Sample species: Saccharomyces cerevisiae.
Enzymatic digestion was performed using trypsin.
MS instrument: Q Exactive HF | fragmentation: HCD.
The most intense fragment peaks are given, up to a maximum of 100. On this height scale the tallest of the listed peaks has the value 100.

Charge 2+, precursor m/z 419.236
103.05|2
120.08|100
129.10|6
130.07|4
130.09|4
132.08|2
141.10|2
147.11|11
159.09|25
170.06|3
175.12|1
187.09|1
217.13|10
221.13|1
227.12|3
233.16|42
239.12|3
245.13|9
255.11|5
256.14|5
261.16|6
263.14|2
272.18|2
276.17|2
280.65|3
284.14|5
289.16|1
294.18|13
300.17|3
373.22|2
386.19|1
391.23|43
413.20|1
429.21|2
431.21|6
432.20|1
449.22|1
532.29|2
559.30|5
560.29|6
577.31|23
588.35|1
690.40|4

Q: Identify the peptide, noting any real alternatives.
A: FIKMGNK (very high)

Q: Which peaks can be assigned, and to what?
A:
  147.11 y_1+
  449.22 y_4+
  289.16 y_5++
  690.40 y_6+
  261.16 b_2+
  577.31 b_5+
  129.10 y_1-H2O+
  130.09 y_1-NH3+
  431.21 y_4-H2O+
  559.30 b_5-H2O+
  560.29 b_5-NH3+
  280.65 b_5-NH3++
  233.16 a_2+
  373.22 int(IKM)
  120.08 imm. F

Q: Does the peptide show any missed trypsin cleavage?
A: Missed after K3; count 1.

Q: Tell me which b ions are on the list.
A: b2 and b5.

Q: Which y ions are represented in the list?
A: y1, y4, y5 and y6.

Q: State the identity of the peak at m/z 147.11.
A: The ion observed at m/z 147.11 is y_1+. It represents the last residue (K), charge 1+.